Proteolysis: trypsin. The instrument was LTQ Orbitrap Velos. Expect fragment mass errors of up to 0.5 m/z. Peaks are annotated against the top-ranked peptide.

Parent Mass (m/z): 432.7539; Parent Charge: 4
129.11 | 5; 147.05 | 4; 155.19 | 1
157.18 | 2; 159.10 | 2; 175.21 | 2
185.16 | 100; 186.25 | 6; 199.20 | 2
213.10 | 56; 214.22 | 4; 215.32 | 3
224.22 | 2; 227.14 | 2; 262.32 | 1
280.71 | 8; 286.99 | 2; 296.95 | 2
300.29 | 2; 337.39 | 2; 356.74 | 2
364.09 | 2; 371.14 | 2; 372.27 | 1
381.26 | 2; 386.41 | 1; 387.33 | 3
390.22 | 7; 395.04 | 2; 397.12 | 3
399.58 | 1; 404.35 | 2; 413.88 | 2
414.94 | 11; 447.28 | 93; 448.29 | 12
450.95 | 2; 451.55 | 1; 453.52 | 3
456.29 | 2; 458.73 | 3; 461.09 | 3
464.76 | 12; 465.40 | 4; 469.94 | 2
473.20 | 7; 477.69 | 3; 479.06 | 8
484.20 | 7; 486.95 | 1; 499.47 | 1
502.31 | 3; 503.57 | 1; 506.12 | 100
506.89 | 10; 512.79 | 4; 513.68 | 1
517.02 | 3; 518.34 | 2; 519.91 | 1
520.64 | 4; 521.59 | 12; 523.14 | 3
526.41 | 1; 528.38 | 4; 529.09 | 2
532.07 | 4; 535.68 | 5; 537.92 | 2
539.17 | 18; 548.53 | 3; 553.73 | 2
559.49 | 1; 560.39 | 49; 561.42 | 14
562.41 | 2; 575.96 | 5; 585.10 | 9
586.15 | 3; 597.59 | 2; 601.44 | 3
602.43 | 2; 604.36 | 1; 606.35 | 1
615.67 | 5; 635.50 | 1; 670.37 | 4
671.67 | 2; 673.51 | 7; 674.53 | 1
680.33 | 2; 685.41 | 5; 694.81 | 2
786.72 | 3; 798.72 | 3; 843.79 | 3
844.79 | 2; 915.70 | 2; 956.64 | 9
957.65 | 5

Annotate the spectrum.
* 390.22 = y_3 +NEK
* 447.28 = y_4 +G
* 560.39 = y_5 +I
* 280.71 = y_5^2
* 673.51 = y_6 +L
* 506.12 = y_14^3
* 539.17 = y_15^3 +V
* 213.10 = b_2 +LV
* 300.29 = b_3 +S
* 685.41 = b_7
* 585.10 = b_11^2
* 129.11 = y_1-H2O
* 185.16 = a_2
* 448.29 = y_4+i
* 561.42 = y_5+i
* 674.53 = y_6+i

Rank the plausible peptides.
LVSAKGEKELLIGNEK 99%

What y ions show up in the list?
y3, y4, y5, y6, y14 and y15.

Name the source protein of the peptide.
Fibrinogen alpha chain (JEQ12_007053, A0A835ZZ97), residues 467 to 482 (other genes whose proteins hold it: 1).